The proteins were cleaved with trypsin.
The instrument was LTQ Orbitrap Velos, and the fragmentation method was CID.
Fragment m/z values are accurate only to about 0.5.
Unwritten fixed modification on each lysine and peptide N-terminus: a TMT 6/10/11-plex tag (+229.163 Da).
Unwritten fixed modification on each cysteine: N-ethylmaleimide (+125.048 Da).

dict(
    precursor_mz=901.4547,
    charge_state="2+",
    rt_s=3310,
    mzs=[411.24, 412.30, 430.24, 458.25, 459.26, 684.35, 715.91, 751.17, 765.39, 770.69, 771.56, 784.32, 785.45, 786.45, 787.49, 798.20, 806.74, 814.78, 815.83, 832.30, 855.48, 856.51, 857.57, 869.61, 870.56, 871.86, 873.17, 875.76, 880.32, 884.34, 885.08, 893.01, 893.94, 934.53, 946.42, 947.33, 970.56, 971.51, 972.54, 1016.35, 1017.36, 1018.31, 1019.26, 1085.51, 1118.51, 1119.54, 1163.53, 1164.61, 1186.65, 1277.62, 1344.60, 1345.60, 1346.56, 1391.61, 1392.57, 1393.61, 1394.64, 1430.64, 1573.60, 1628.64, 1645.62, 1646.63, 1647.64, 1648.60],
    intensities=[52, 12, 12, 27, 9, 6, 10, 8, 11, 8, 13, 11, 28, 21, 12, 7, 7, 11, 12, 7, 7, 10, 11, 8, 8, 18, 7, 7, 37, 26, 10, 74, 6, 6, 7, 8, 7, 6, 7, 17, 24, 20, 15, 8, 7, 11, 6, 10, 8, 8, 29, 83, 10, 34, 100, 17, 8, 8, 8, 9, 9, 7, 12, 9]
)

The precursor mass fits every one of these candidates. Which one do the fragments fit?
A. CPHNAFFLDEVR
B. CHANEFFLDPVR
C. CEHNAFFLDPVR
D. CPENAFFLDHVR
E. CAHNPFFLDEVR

Choice D (CPENAFFLDHVR).

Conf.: secure
Fragment annotation: 411.24: y3+, 412.30: y3+ iso1, 430.24: a1+, 458.25: b1+, 459.26: b1+ iso1, 684.35: b3+, 786.45: y6+, 787.49: y6+ iso1, 798.20: b4+, 1016.35: b6+, 1118.51: y9+, 1163.53: b7+, 1344.60: y11+, 1391.61: b9+